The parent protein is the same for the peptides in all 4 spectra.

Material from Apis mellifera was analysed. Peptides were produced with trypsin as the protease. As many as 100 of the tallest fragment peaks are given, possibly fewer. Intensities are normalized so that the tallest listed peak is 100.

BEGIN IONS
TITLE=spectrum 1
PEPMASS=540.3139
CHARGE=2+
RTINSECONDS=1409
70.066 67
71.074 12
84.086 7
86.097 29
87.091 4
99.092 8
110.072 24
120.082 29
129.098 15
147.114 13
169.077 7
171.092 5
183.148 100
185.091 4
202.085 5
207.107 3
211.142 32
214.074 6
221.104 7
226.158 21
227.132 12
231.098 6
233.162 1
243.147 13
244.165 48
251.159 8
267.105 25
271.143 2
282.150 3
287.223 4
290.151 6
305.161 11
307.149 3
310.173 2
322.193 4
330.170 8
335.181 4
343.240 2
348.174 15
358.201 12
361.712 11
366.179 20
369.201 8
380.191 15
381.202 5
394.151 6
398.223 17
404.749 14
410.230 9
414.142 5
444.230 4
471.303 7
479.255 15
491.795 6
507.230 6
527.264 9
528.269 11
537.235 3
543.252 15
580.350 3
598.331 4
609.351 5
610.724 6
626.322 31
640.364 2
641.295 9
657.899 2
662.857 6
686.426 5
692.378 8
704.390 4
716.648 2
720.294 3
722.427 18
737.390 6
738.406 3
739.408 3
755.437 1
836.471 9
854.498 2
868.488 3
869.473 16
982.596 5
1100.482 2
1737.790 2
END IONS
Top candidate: PIFLHEVPK
Est. probability: 99%
Identified fragments: [(70.066, "P immonium"), (86.097, "L/I immonium"), (110.072, "H immonium"), (120.082, "F immonium"), (147.114, "y1"), (183.148, "a2"), (211.142, "b2"), (226.158, "y2-H2O"), (227.132, "y2-NH3"), (244.165, "y2"), (267.105, "HE internal"), (305.161, "y5^2"), (343.240, "y3"), (358.201, "b3"), (361.712, "y6^2"), (366.179, "HEV internal"), (369.201, "b6^2"), (380.191, "LHE internal"), (398.223, "FLH internal"), (471.303, "b4"), (479.255, "LHEV internal"), (491.795, "y8^2"), (527.264, "FLHE internal"), (609.351, "y5"), (704.390, "y6-H2O"), (722.427, "y6"), (737.390, "b6"), (738.406, "b6 iso1"), (836.471, "b7"), (869.473, "y7"), (982.596, "y8")]

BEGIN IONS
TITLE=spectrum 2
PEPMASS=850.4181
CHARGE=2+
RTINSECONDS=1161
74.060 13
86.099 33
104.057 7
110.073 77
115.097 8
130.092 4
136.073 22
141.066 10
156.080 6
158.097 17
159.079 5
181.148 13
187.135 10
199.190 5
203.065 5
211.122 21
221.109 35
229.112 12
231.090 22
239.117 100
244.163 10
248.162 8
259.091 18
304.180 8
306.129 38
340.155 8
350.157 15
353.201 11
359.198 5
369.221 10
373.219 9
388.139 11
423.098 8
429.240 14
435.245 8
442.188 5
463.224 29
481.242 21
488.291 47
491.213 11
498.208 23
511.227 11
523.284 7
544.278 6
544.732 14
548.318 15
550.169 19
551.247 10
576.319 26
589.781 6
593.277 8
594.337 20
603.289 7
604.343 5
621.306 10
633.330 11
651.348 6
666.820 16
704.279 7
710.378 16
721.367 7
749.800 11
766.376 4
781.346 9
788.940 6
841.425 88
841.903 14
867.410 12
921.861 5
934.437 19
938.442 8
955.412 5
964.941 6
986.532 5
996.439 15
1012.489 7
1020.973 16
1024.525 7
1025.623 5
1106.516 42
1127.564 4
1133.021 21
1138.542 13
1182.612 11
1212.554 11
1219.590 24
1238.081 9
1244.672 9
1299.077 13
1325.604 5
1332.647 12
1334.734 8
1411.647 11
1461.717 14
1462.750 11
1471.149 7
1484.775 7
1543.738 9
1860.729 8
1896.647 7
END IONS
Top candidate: HTEILGDTMVDLAER
Est. probability: 99%
Identified fragments: [(74.060, "T immonium"), (86.099, "L/I immonium"), (110.073, "H immonium"), (158.097, "y1-NH3"), (211.122, "a2"), (221.109, "b2-H2O"), (239.117, "b2"), (340.155, "a3"), (350.157, "b3-H2O"), (463.224, "b4-H2O"), (481.242, "b4"), (488.291, "y4"), (576.319, "b5-H2O"), (594.337, "b5"), (603.289, "y5"), (633.330, "b6-H2O"), (651.348, "b6"), (666.820, "y12^2"), (766.376, "b7"), (841.425, "prec-H2O^2"), (841.903, "prec-NH3^2"), (867.410, "b8"), (934.437, "y8"), (1106.516, "y10"), (1212.554, "b11"), (1219.590, "y11"), (1325.604, "b12"), (1332.647, "y12"), (1461.717, "y13")]

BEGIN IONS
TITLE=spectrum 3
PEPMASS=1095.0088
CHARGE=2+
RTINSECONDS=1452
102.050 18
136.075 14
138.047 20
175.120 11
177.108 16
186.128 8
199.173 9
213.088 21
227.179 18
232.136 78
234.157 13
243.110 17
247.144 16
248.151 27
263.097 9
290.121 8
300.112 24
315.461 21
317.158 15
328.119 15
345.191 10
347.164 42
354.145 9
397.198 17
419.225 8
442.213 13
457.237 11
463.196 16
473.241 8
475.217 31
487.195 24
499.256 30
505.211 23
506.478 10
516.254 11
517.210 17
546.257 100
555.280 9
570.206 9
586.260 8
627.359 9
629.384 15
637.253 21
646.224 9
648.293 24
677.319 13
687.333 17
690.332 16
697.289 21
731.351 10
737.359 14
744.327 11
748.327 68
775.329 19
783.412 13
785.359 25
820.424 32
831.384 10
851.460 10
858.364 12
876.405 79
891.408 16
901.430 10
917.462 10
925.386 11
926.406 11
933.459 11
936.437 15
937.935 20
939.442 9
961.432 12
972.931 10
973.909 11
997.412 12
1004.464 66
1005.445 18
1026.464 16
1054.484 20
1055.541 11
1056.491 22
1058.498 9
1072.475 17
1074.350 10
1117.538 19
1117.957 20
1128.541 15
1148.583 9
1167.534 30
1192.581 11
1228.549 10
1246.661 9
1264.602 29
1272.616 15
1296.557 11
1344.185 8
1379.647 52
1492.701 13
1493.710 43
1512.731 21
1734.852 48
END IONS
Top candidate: YSGFGGQLDFIQGAAMAQDGR
Est. probability: 99%
Identified fragments: [(136.075, "Y immonium"), (175.120, "y1"), (232.136, "y2"), (243.110, "GGQ internal"), (263.097, "DF internal"), (290.121, "b3-H2O"), (347.164, "y3"), (475.217, "y4"), (546.257, "y5"), (677.319, "y6"), (690.332, "y13^2"), (697.289, "b7"), (748.327, "y7"), (858.364, "y9-H2O"), (876.405, "y9"), (925.386, "b9"), (961.432, "y19-NH3^2"), (1004.464, "y10"), (1054.484, "b10-H2O"), (1072.475, "b10"), (1117.538, "y11"), (1167.534, "b11-H2O"), (1264.602, "y12"), (1296.557, "b12-NH3"), (1379.647, "y13"), (1492.701, "y14"), (1512.731, "b15"), (1734.852, "y17")]

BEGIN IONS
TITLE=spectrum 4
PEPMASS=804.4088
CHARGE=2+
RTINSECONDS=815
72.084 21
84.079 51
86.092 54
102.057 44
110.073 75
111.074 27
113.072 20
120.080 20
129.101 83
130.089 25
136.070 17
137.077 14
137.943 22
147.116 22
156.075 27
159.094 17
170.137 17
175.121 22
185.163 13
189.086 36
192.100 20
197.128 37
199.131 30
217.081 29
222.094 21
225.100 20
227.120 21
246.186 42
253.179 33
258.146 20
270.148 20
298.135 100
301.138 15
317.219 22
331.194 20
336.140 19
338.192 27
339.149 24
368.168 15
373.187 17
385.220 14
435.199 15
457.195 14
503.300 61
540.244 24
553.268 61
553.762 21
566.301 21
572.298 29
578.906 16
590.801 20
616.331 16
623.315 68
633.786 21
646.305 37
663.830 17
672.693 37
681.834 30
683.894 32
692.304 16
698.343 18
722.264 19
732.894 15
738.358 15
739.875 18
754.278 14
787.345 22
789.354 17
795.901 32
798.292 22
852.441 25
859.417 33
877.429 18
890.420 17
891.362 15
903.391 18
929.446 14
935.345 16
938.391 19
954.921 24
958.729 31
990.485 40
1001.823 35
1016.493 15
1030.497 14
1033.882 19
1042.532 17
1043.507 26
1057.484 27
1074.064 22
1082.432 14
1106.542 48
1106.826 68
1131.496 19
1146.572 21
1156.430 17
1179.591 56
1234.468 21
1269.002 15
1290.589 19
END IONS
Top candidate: DTVIHSSHIDWAVK
Est. probability: 99%
Identified fragments: [(84.079, "K-NH3 immonium"), (110.073, "H immonium"), (129.101, "y1-H2O"), (130.089, "y1-NH3"), (147.116, "y1"), (159.094, "W immonium"), (189.086, "a2"), (217.081, "b2"), (246.186, "y2"), (298.135, "b3-H2O"), (317.219, "y3"), (503.300, "y4"), (553.268, "b10^2"), (553.762, "b10^2 iso1"), (566.301, "b5"), (646.305, "b11^2"), (681.834, "b12^2"), (738.358, "y13-NH3^2"), (795.901, "prec-NH3^2"), (859.417, "b8-H2O"), (877.429, "b8"), (990.485, "b9"), (1042.532, "y9"), (1179.591, "y10")]

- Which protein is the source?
  Uncharacterized protein LOC409179 (409179, A0A7M7R3E7).

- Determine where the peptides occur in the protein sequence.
  PIFLHEVPK (136-144), DTVIHSSHIDWAVK (202-215), HTEILGDTMVDLAER (274-288), YSGFGGQLDFIQGAAMAQDGR (369-389).

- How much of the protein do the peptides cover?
  Coverage: 59 of 476 residues, 12%.